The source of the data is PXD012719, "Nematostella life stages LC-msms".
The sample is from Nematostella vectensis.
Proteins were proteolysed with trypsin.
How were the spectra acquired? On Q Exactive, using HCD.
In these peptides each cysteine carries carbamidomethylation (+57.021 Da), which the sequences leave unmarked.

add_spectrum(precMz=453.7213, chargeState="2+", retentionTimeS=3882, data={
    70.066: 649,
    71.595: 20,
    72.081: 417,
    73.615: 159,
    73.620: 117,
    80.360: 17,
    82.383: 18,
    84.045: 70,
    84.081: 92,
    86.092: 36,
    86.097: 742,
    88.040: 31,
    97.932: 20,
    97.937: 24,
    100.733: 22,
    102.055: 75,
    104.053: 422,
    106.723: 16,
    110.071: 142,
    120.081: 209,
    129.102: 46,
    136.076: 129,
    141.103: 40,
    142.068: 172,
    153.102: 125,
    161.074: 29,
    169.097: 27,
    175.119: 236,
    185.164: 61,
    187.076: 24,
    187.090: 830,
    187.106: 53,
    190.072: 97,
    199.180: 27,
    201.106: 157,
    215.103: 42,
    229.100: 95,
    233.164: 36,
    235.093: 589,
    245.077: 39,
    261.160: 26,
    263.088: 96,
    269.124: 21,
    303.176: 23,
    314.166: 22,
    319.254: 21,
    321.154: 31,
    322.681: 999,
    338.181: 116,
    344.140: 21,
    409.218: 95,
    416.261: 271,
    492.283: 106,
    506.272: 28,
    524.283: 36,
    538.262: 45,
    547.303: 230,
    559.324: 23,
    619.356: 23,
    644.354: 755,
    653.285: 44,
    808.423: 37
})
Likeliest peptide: MMPMLQR (0.98)
PTMs: none
Molecular formula: C37H67N11O9S3
Share of listed intensity explained: 59%
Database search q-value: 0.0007
Source protein: NIPSNAP domain-containing protein (NEMVEDRAFT_v1g186249, A7S6D8)
Residues: 112-118
Organism: Nematostella vectensis
Peak assignments: Imm-P at 70.066 | Imm-Q-NH3 at 84.045 | Imm-L/I at 86.097 | Imm-M at 104.053 | y(1) at 175.119 | int(MP-CO) at 201.106 | int(MP) at 229.100 | a(2) at 235.093 | b(2)-H2O at 245.077 | b(2) at 263.088 | y(2) at 303.176 | y(5)-NH3^2 at 314.166 | y(5)^2 at 322.681 | y(3) at 416.261 | y(4) at 547.303 | y(5) at 644.354